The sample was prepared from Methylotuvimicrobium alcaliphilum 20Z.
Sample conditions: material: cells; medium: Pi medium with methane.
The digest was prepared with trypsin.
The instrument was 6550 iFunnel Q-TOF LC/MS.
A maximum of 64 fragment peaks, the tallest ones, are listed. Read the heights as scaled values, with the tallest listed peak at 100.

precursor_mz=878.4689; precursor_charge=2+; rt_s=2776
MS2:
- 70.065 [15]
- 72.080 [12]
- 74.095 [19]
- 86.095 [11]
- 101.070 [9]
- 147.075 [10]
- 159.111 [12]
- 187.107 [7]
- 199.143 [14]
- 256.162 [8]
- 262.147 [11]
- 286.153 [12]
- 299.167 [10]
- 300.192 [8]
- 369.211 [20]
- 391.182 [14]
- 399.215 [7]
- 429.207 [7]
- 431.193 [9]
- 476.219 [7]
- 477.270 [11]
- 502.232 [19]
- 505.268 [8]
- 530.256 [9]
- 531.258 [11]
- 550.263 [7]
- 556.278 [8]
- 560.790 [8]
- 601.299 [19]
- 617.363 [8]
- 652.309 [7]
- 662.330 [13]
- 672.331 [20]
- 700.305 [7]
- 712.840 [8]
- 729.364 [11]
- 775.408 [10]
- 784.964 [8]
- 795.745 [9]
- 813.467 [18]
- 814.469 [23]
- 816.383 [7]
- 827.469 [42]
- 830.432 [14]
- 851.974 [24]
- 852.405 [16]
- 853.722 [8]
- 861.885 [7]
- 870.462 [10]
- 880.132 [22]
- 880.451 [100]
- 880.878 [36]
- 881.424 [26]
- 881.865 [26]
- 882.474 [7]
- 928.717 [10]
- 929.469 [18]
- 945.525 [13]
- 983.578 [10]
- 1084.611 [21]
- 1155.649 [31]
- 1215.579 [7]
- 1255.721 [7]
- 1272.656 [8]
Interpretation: APGEFVAGSLPGAINISR
Assignment confidence: very likely, 90%
Monoisotopic mass: 1754.9315 Da
Error: -4.7 ppm
Matched intensity: 27%
Protein match: Rhodanese domain protein (MEALZ_0401, G4SXP6)
Protein's organism: Methylotuvimicrobium alcaliphilum
Precursor neutral mass: 1754.923 Da
Assigned peaks:
y8: 827.47
y12: 1155.65
y11: 1084.61
b7: 672.33
b6: 601.30
b5: 502.23
b10: 929.47
P immonium: 70.07
V immonium: 72.08
y2: 262.15
b8: 729.36
L/I immonium: 86.10
PGEF internal: 431.19
PGEFV internal: 530.26
b9: 816.38